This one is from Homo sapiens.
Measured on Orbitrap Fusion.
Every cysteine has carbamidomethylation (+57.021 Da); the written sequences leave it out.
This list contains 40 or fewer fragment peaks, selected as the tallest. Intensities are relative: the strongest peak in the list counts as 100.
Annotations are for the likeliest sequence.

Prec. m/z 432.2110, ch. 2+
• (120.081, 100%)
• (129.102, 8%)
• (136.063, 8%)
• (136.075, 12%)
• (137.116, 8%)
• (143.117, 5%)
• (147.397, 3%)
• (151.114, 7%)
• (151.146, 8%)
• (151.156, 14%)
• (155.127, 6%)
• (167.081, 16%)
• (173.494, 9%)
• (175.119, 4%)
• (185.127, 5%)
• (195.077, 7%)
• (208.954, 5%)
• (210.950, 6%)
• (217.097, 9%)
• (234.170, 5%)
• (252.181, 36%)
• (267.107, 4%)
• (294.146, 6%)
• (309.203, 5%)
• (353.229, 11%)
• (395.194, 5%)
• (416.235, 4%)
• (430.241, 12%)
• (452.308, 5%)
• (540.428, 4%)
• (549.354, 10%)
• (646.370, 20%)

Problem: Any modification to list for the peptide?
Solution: Yes, the following: phosphorylation on S2 and a heavy SILAC label on K7.

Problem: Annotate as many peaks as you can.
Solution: y1 155.127; y2 252.181; y3 353.229; y5 549.354; y1-H2O 137.116; y2-H2O 234.170; b2-H3PO4 217.097; immonium F 120.081

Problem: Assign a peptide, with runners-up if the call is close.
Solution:
  FS(+79.97)PVTPK(+8.01) - near certain